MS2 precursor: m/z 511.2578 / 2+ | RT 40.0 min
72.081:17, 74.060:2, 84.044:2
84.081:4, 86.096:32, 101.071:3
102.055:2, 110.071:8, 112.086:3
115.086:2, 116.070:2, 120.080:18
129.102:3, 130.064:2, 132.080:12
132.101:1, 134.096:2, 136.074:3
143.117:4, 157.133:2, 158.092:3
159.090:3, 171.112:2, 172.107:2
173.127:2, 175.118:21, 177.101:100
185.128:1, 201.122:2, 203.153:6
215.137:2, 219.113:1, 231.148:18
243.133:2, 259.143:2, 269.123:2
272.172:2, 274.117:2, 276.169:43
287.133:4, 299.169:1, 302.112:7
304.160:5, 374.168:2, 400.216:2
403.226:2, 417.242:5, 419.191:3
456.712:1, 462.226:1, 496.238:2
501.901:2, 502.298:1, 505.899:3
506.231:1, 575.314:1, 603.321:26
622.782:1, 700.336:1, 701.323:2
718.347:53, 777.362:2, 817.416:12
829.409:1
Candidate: (cam)-FVDWIER (probable)
Mods: carbamidomethylation on the N-terminus | Theoretical neutral mass: 1020.5029 Da | Backbone bonds with an ion: 6 of 6 | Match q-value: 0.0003 | Stretches of unproven order: none
Assignments:
72.081:17 [Imm-V], 74.060:2 [?], 84.044:2 [Imm-E-H2O]
84.081:4 [?], 86.096:32 [Imm-L/I], 101.071:3 [?]
102.055:2 [Imm-E], 110.071:8 [?], 112.086:3 [Imm-R-NH3]
115.086:2 [?], 116.070:2 [?], 120.080:18 [Imm-F]
129.102:3 [?], 130.064:2 [?], 132.080:12 [?]
132.101:1 [?], 134.096:2 [?], 136.074:3 [?]
143.117:4 [?], 157.133:2 [?], 158.092:3 [y1-NH3]
159.090:3 [Imm-W], 171.112:2 [?], 172.107:2 [?]
173.127:2 [?], 175.118:21 [y1], 177.101:100 [a1]
185.128:1 [?], 201.122:2 [?], 203.153:6 [?]
215.137:2 [internal IE-CO], 219.113:1 [?], 231.148:18 [?]
243.133:2 [internal IE], 259.143:2 [?], 269.123:2 [?]
272.172:2 [?], 274.117:2 [internal DW-CO], 276.169:43 [a2]
287.133:4 [y2-NH3], 299.169:1 [?], 302.112:7 [internal DW]
304.160:5 [b2], 374.168:2 [?], 400.216:2 [y3-NH3]
403.226:2 [?], 417.242:5 [y3], 419.191:3 [b3]
456.712:1 [?], 462.226:1 [?], 496.238:2 [?]
501.901:2 [?], 502.298:1 [?], 505.899:3 [?]
506.231:1 [?], 575.314:1 [?], 603.321:26 [y4]
622.782:1 [?], 700.336:1 [b5-H2O], 701.323:2 [y5-NH3]
718.347:53 [b5], 777.362:2 [?], 817.416:12 [y6]
829.409:1 [?]

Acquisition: enzyme=trypsin. Instrument: Q Exactive; fragmentation: HCD.